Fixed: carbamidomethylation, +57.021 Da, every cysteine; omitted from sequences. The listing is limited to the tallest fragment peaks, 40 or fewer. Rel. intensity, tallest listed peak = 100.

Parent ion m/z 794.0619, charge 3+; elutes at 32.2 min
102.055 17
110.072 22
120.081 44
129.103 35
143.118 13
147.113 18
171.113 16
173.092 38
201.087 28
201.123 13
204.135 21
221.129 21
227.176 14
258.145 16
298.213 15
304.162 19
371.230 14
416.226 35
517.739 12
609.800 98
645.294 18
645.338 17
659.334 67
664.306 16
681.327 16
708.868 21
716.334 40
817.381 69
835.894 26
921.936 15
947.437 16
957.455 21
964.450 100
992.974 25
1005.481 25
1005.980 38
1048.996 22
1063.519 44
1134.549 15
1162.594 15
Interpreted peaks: 964.450 = y9, 609.800 = b11^2, 817.381 = y8, 659.334 = b12^2, 120.081 = imm(F), 1063.519 = y10, 716.334 = y7, 1005.980 = y18^2 isotope, 173.092 = TA internal, 416.226 = y4, 201.087 = AE internal, 1005.481 = y18^2, 1048.996 = y19^2, 110.072 = imm(H), 708.868 = b13^2, 645.294 = y6, 102.055 = imm(E), 258.145 = GIS internal, 171.113 = b2, 1162.594 = y11, 371.230 = b4, 201.123 = IS internal, 143.118 = a2
Ranked matches: {"LGISPFHEHAEVVFTANDSGPR": "90%"}
Calculated mass: 2379.1608 Da
Precursor error: +1.3 ppm
Matched intensity: 72%
Source protein: Transthyretin (TTR, P02766)
Position in protein: 102-123

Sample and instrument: Source organism: Homo sapiens. Conditions of this sample: material: blood plasma. The fragmentation method was HCD.